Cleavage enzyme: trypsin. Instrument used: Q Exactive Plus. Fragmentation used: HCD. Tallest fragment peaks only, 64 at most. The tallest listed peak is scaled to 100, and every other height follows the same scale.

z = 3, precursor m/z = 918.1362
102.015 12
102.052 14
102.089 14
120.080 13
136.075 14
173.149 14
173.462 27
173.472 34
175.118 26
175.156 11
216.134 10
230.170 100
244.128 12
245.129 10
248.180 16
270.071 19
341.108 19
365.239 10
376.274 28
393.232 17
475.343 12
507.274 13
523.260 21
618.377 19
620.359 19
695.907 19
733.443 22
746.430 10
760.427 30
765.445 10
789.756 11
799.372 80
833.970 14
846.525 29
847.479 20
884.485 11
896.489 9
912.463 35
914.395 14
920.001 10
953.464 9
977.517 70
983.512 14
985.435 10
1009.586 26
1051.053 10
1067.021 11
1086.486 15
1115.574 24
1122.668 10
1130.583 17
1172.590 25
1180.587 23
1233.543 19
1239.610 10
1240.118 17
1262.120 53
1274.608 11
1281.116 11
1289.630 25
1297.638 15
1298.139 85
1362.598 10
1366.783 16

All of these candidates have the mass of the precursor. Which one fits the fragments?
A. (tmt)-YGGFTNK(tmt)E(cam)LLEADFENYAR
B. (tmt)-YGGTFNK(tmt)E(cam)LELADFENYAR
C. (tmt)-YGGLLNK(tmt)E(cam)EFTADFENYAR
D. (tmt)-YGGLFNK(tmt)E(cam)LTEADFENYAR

Answer: C, (tmt)-YGGLLNK(tmt)E(cam)EFTADFENYAR.

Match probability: 0.90
Marked peaks: 120.080 imm(F); 136.075 imm(Y); 175.118 y1; 230.170 cleaved tag; 365.239 a1; 393.232 b1; 507.274 b3; 523.260 y4; 620.359 b4; 695.907 b8^2; 733.443 b5; 760.427 b9^2; 799.372 y6; 833.970 b10^2; 847.479 b6; 884.485 b11^2; 912.463 p-NH3^3; 914.395 y7; 920.001 b12^2; 953.464 y13^2; 977.517 b13^2; 985.435 y8; 1051.053 b14^2; 1067.021 y15^2; 1086.486 y9; 1115.574 b15^2; 1172.590 b16^2; 1180.587 y18^2; 1233.543 y10; 1281.116 b18-NH3^2; 1289.630 b18^2; 1362.598 y11